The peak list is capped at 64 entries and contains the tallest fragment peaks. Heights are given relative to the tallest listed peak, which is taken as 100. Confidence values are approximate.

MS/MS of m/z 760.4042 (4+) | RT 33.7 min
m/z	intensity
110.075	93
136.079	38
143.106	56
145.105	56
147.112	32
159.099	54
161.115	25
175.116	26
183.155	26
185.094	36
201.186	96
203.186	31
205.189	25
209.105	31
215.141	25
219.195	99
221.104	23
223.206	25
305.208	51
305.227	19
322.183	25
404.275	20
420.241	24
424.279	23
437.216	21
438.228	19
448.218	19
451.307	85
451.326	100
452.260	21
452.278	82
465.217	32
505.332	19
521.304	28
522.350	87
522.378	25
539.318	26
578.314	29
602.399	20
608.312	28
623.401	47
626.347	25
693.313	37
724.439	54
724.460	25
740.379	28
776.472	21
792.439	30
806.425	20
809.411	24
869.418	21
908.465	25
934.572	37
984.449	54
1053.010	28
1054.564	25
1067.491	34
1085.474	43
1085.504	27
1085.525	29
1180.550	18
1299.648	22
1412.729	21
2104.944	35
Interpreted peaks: 451.326 y1+, 522.350 y2+, 623.401 y3+, 724.460 y4+, 934.572 y6+, 452.278 b1+, 539.318 b2+, 626.347 b3+, 740.379 b4+, 869.418 b5+, 984.449 b6+, 1085.504 b7+, 1299.648 b9+, 1412.729 b10+, 1053.010 b17++, 505.332 y2-NH3+, 521.304 b2-H2O+, 1067.491 b7-H2O+, 424.279 a1+, 437.216 internal HALD
Rank 1: (itraq8)-FSSNEN(deam)TLTLGAQHALDPLTTAK(itraq8) (prob. 0.99)
Modifications: an iTRAQ 8-plex tag on the N-terminus, deamidation on N6 and an iTRAQ 8-plex tag on K23 | Chemical formula: C119[13C]14H216N34[15N]2O44 | Precursor error: -10.0 ppm | Matched intensity: 32% | Bond coverage: 14 of 22 | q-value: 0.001 | Neutral mass: 3037.588 Da | Residues the ladder does not order: L8-T9, G11-D17, P18-L19

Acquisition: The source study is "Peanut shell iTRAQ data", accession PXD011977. Sample organism: Arachis hypogaea. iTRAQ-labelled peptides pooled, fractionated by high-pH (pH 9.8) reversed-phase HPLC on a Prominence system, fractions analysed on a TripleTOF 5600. Experimental condition: run type: fraction series; material: shell; extract: high-pH reversed-phase peptide fraction; itraq channels: mixed treatment conditions. The sample was digested using trypsin. The measurements were made on TripleTOF 5600.